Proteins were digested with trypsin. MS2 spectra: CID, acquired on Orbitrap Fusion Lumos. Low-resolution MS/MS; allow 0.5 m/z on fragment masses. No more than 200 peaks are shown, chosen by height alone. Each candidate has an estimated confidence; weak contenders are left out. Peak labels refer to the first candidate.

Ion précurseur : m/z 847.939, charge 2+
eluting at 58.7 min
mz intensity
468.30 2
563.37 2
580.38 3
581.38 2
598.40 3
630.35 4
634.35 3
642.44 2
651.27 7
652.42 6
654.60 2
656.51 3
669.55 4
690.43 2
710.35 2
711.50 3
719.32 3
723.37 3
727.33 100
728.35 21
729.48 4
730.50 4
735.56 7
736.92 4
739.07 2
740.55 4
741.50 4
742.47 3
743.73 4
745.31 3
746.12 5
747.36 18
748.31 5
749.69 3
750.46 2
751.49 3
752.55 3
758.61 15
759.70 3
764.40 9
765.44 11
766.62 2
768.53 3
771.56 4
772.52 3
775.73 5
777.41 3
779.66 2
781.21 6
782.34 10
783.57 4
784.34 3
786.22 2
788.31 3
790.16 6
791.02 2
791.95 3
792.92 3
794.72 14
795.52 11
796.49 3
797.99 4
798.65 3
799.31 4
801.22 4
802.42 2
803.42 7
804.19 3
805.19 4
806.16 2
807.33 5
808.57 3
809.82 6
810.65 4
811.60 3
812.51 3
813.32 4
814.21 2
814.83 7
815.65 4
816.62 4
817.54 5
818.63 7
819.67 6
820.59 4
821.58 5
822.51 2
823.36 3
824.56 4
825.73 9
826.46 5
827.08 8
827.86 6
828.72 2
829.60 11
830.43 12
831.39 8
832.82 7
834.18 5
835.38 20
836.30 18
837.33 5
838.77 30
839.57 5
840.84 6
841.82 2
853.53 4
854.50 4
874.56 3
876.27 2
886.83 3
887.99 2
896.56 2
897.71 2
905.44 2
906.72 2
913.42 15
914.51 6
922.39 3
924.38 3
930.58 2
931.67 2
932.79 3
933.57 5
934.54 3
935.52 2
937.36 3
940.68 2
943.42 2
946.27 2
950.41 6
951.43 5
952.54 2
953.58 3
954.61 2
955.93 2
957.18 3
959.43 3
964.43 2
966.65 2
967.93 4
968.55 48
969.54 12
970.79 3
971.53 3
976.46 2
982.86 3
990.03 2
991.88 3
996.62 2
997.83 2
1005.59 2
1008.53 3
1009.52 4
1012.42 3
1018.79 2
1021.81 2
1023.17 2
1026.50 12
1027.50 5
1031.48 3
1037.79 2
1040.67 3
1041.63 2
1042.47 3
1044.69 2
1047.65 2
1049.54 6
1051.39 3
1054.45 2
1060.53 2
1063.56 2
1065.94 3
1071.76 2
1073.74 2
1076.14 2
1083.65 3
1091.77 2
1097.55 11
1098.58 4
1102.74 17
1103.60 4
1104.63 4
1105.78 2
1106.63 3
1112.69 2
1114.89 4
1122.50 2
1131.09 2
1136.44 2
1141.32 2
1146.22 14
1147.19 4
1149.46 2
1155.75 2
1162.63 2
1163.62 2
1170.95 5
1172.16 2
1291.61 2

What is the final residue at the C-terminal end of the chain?
Arginine, R.

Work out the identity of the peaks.
468.30 [b5-NH3], 580.38 [b6-H2O], 598.40 [b6], 630.35 [y5], 727.33 [y6], 728.35 [y6 iso1], 764.40 [b8-H2O], 765.44 [b8-NH3], 766.62 [b8-NH3 iso1], 782.34 [b8], 838.77 [precursor-H2O^2], 853.53 [b9], 913.42 [y8], 914.51 [y8 iso1], 968.55 [b10], 969.54 [b10 iso1], 1026.50 [y9], 1027.50 [y9 iso1], 1097.55 [y10], 1098.58 [y10 iso1], 1162.63 [b12]

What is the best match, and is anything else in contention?
  SLGLNLALADPPENDR [high]

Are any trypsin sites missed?
Missed cleavages: none.